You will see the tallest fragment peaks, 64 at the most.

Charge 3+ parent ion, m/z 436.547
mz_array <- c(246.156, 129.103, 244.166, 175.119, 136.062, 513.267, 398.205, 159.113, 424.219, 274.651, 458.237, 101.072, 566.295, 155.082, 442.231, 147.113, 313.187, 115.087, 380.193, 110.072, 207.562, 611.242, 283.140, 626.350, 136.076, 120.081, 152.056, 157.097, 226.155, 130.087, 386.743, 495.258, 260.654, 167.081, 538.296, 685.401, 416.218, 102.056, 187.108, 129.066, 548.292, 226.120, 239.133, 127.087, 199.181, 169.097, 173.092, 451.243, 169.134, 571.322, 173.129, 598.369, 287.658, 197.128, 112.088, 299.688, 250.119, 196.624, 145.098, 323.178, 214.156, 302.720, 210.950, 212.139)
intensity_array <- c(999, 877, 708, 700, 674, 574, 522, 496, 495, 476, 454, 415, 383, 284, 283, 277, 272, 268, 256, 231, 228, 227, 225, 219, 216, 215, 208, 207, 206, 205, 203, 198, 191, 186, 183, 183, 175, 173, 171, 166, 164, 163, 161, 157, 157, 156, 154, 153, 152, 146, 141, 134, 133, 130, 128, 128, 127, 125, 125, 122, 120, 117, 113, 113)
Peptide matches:
- ESKAPALAES(ph)PK - very high
Elemental formula: C53H91N14O22P
Calculated mass: 1306.6170 Da
Intensity explained: 33%
Bond coverage: 6 of 11
Protein's organism: Neurospora crassa
Measured neutral mass: 1306.619 Da
Stretches of unproven order: E1-K3, A6-L7, A8-S10
Peak assignments: a(1) 102.056, y(1)-18 129.103, y(1)-17 130.087, y(1) 147.113, y(3)-98^2+ 157.097, b(3)^2+ 173.092, y(2)-18 226.155, y(2) 244.166, y(3)-98 313.187, b(4)-18 398.205, b(4) 416.218, y(4)-98 442.231, b(5)-18 495.258, b(5) 513.267, b(6)-18 566.295, y(5) 611.242, y(6)-98 626.350

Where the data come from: Material from Neurospora crassa was analysed. Sample conditions: strain: FGSC 2489; genotype: wild type; medium: Vogel's salts, pre-grown on 2% sucrose; treatment: glucomannodextrins; dose: 2 mM; time: 2 minute; extract: IMAC phosphopeptide enrichment. The protease here was trypsin. Recorded on Q Exactive.